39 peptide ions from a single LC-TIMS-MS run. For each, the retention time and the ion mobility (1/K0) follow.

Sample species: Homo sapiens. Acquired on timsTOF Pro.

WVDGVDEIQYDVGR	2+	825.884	65.2	1.045
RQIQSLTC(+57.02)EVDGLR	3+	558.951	46.4	0.837
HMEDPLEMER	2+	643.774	40.4	0.926
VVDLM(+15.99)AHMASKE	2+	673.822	31.6	0.957
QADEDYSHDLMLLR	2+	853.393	61.3	1.104
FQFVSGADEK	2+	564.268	41.2	0.880
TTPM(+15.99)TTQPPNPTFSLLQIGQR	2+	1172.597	77.5	1.223
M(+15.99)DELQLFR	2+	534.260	56.9	0.852
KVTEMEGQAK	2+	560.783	3.9	0.871
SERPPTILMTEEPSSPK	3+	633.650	46.3	0.873
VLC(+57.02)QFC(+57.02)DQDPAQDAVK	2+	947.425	49.1	1.122
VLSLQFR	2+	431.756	52.2	0.807
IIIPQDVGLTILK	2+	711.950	85.8	0.996
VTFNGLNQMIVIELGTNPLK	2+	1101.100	102.4	1.250
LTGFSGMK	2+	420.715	34.5	0.773
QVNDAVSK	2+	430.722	3.2	0.778
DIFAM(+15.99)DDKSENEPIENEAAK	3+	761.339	47.2	0.902
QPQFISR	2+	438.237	28.2	0.799
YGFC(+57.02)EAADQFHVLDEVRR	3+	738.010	66.1	0.953
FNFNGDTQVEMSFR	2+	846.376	67.4	1.055
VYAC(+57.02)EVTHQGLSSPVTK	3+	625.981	39.5	0.852
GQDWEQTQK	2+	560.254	19.2	0.861
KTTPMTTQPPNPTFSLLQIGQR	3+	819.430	71.7	0.942
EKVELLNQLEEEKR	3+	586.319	45.0	0.854
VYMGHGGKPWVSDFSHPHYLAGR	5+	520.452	46.8	0.849
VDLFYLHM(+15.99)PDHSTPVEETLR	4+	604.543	64.5	0.895
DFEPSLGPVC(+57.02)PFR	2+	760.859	75.9	0.980
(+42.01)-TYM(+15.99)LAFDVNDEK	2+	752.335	46.3	1.010
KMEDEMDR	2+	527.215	14.0	0.844
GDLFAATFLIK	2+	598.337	86.4	0.918
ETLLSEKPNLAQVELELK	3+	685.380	74.0	0.890
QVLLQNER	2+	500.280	26.9	0.847
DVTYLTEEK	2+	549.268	38.8	0.881
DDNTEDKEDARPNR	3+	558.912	4.7	0.810
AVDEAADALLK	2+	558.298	49.4	0.885
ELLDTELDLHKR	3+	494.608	45.5	0.778
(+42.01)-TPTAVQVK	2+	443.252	28.7	0.788
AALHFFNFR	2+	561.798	59.3	0.903
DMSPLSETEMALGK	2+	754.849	70.0	1.032